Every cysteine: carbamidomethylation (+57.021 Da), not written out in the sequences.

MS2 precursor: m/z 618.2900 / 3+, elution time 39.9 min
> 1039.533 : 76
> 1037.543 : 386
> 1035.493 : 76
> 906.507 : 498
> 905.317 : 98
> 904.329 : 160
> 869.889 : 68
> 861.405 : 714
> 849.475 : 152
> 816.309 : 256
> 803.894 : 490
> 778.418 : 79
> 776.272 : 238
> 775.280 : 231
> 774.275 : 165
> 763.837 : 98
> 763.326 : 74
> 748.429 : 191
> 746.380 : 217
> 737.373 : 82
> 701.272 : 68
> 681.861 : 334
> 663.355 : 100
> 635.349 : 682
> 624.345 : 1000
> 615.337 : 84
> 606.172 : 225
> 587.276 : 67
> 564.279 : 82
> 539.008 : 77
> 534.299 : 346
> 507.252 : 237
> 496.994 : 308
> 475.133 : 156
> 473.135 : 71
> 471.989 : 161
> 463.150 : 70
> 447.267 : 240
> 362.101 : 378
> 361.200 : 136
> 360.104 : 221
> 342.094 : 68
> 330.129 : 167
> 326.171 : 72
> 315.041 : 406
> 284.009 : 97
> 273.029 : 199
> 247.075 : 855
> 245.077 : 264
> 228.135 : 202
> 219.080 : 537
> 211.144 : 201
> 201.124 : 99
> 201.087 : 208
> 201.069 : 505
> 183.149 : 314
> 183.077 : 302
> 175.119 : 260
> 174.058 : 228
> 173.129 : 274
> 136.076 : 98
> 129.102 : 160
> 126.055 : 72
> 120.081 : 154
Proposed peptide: MDDEDPIMGTITSGSRK
Est. probability: 90%
PTMs: none
Share of listed intensity explained: 61%
Bond coverage: 12 of 16
Protein: Sialic acid-binding Ig-like lectin 5 (SIGLEC5, O15389)
Species: Homo sapiens
Residues whose order the peaks leave open: P6-I7, G14-K17
Annotated peaks: 129.102 y1-H2O; 183.149 int(PI-CO); 211.144 int(PI); 219.080 a2; 245.077 int(DE); 247.075 b2; 326.171 int(DPI); 342.094 int(DDE-H2O); 360.104 int(DDE); 362.101 b3; 447.267 y4; 473.135 b4-H2O; 475.133 int(DDED); 534.299 y5; 606.172 b5; 615.337 y12-H2O(2+); 624.345 y12(2+); 635.349 y6; 681.861 y13(2+); 737.373 y14-H2O(2+); 746.380 y14(2+); 748.429 y7; 803.894 y15(2+); 816.309 b7; 849.475 y8; 861.405 y16(2+); 906.507 y9; 1037.543 y10

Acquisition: The biological material was derived from Homo sapiens. The sample was digested using trypsin. Fragmentation mode: HCD.